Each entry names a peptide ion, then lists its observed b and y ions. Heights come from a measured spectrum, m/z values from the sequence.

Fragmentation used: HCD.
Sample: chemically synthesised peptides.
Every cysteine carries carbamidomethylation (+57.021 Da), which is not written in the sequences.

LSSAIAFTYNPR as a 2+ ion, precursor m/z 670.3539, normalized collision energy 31
175.119, 2 (y_1)
201.123, 8 (b_2)
272.172, 11 (y_2)
288.155, 4 (b_3)
359.193, 18 (b_4)
386.215, 5 (y_3)
472.277, 3 (b_5)
543.314, 1 (b_6)
549.278, 11 (y_4)
650.326, 26 (y_5)
797.394, 56 (y_6)
868.431, 100 (y_7)
981.515, 31 (y_8)
1052.552, 9 (y_9)
1139.584, 11 (y_10)
1226.616, 7 (y_11)

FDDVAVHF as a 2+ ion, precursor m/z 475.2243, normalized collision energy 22
166.086, 4 (y_1)
263.103, 57 (b_2)
303.145, 26 (y_2)
378.130, 33 (b_3)
392.685, 6 (b_7^2+)
401.690, 1 (y_7^2+)
402.214, 11 (y_3)
473.251, 49 (y_4)
477.198, 7 (b_4)
548.235, 4 (b_5)
572.319, 23 (y_5)
647.304, 2 (b_6)
687.346, 100 (y_6)
784.362, 6 (b_7)
802.373, 61 (y_7)

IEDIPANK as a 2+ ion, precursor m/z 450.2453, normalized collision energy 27
147.113, 2 (y_1)
243.134, 41 (b_2)
261.156, 10 (y_2)
332.193, 3 (y_3)
358.161, 30 (b_3)
429.246, 100 (y_4)
471.245, 2 (b_4)
542.330, 20 (y_5)
657.357, 78 (y_6)
786.399, 53 (y_7)

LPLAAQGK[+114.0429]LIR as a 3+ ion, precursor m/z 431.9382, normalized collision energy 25
175.119, 13 (y_1)
211.144, 22 (b_2)
288.203, 17 (y_2)
322.216, 6 (y_4^2+)
324.228, 3 (b_3)
350.727, 9 (y_5^2+)
395.265, 4 (b_4)
401.287, 31 (y_3)
414.756, 4 (y_6^2+)
447.264, 3 (b_8^2+)
450.275, 13 (y_7^2+)
466.302, 5 (b_5)
485.793, 23 (y_8^2+)
503.806, 1 (b_9^2+)
542.335, 32 (y_9^2+)
590.862, 100 (y_10^2+)
594.361, 4 (b_6)
643.425, 6 (y_4)
651.382, 3 (b_7)
700.446, 29 (y_5)
828.505, 9 (y_6)
893.520, 3 (b_8)
899.542, 12 (y_7)
970.579, 12 (y_8)
1006.604, 1 (b_9)
1083.663, 1 (y_9)

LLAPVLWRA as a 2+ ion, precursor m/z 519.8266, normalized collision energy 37
227.175, 55 (b_2)
246.156, 3 (y_2)
298.213, 6 (b_3)
371.224, 25 (y_6^2+)
432.235, 15 (y_3)
545.319, 48 (y_4)
644.388, 34 (y_5)
741.441, 100 (y_6)
812.478, 60 (y_7)
925.562, 10 (y_8)

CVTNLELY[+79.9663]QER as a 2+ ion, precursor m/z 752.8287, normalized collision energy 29
175.119, 26 (y_1)
260.106, 30 (b_2)
361.154, 22 (b_3)
475.197, 6 (b_4)
588.281, 12 (b_5)
675.250, 34 (y_4)
788.334, 50 (y_5)
917.376, 45 (y_6)
1030.460, 28 (y_7)
1144.503, 31 (y_8)
1245.551, 100 (y_9)

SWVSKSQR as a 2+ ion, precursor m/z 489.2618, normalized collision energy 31
175.119, 16 (y_1)
259.656, 1 (y_4^2+)
274.119, 81 (b_2)
303.178, 8 (y_2)
352.706, 20 (y_6^2+)
373.187, 7 (b_3)
390.210, 15 (y_3)
445.746, 8 (y_7^2+)
518.305, 15 (y_4)
588.314, 5 (b_5)
605.337, 100 (y_5)
704.405, 99 (y_6)
803.405, 2 (b_7)

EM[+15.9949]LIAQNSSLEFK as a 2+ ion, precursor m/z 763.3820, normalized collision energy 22
147.113, 5 (y_1)
277.085, 19 (b_2)
294.181, 14 (y_2)
390.169, 26 (b_3)
423.224, 10 (y_3)
503.253, 19 (b_4)
512.259, 1 (y_9^2+)
536.308, 4 (y_4)
568.801, 4 (y_10^2+)
574.291, 7 (b_5)
623.340, 5 (y_5)
625.343, 8 (y_11^2+)
698.861, 2 (y_12^2+)
702.349, 3 (b_6)
710.372, 9 (y_6)
816.392, 2 (b_7)
824.415, 21 (y_7)
903.424, 1 (b_8)
952.473, 30 (y_8)
1023.511, 100 (y_9)
1136.595, 23 (y_10)
1232.583, 3 (b_11)
1249.679, 17 (y_11)

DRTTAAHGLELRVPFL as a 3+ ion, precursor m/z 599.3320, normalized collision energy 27
132.102, 33 (y_1)
279.170, 5 (y_2)
373.183, 5 (b_3)
376.223, 32 (y_3)
377.186, 98 (b_7^2+)
405.696, 100 (b_8^2+)
462.238, 47 (b_9^2+)
475.292, 7 (y_4)
493.805, 3 (y_8^2+)
526.760, 53 (b_10^2+)
545.268, 9 (b_5)
583.302, 9 (b_11^2+)
590.846, 36 (y_10^2+)
616.305, 91 (b_6)
631.393, 10 (y_5)
661.352, 20 (b_12^2+)
710.886, 53 (b_13^2+)
712.406, 4 (y_13^2+)
744.477, 33 (y_6)
753.364, 7 (b_7)
762.930, 6 (y_14^2+)
832.947, 46 (b_15^2+)
873.519, 43 (y_7)
986.603, 20 (y_8)
1043.625, 67 (y_9)

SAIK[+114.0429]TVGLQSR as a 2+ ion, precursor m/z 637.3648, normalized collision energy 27
159.076, 5 (b_2)
175.119, 4 (y_1)
262.151, 7 (y_2)
272.160, 8 (b_3)
390.210, 12 (y_3)
501.788, 45 (y_8^2+)
503.294, 9 (y_4)
514.298, 19 (b_4)
558.330, 67 (y_9^2+)
560.315, 52 (y_5)
593.849, 5 (y_10^2+)
615.346, 9 (b_5)
659.383, 39 (y_6)
714.414, 9 (b_6)
760.431, 100 (y_7)
771.436, 2 (b_7)
884.520, 5 (b_8)
1002.569, 41 (y_8)
1012.579, 4 (b_9)
1115.653, 4 (y_9)

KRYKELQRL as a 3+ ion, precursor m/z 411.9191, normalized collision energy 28
265.176, 6 (y_4^2+)
285.203, 3 (b_2)
288.203, 14 (y_2)
288.684, 23 (b_4^2+)
353.206, 26 (b_5^2+)
409.748, 17 (b_6^2+)
416.262, 86 (y_3)
448.267, 26 (b_3)
473.777, 3 (b_7^2+)
475.277, 3 (y_7^2+)
529.346, 100 (y_4)
553.327, 26 (y_8^2+)
576.362, 17 (b_4)
658.388, 54 (y_5)
705.404, 6 (b_5)

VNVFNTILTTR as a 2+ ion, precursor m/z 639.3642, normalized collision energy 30
175.119, 3 (y_1)
214.119, 100 (b_2)
276.167, 4 (y_2)
313.187, 26 (b_3)
377.214, 12 (y_3)
460.255, 2 (b_4)
490.298, 18 (y_4)
603.382, 15 (y_5)
704.430, 19 (y_6)
818.473, 46 (y_7)
965.541, 67 (y_8)
1064.610, 26 (y_9)
1178.653, 4 (y_10)

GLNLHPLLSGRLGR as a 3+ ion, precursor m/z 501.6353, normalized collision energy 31
171.113, 8 (b_2)
175.119, 2 (y_1)
285.156, 15 (b_3)
398.240, 2 (b_4)
436.277, 2 (y_8^2+)
484.804, 100 (y_9^2+)
535.299, 6 (b_5)
553.333, 40 (y_10^2+)
609.875, 12 (y_11^2+)
645.379, 1 (y_6)
666.897, 24 (y_12^2+)
758.463, 1 (y_7)
968.600, 3 (y_9)

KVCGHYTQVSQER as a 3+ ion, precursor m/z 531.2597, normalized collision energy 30
175.119, 15 (y_1)
228.171, 3 (b_2)
260.130, 3 (y_4^2+)
291.644, 15 (b_5^2+)
304.162, 5 (y_2)
373.176, 18 (b_6^2+)
423.700, 30 (b_7^2+)
432.220, 19 (y_3)
445.223, 3 (b_4)
487.729, 25 (b_8^2+)
505.749, 4 (y_8^2+)
519.252, 100 (y_4)
537.263, 14 (b_9^2+)
574.278, 10 (y_9^2+)
582.282, 59 (b_5)
602.789, 8 (y_10^2+)
618.321, 81 (y_5)
682.804, 46 (y_11^2+)
732.338, 41 (y_12^2+)
745.345, 10 (b_6)
746.379, 62 (y_6)
846.393, 10 (b_7)
847.427, 59 (y_7)
974.451, 6 (b_8)
1010.490, 18 (y_8)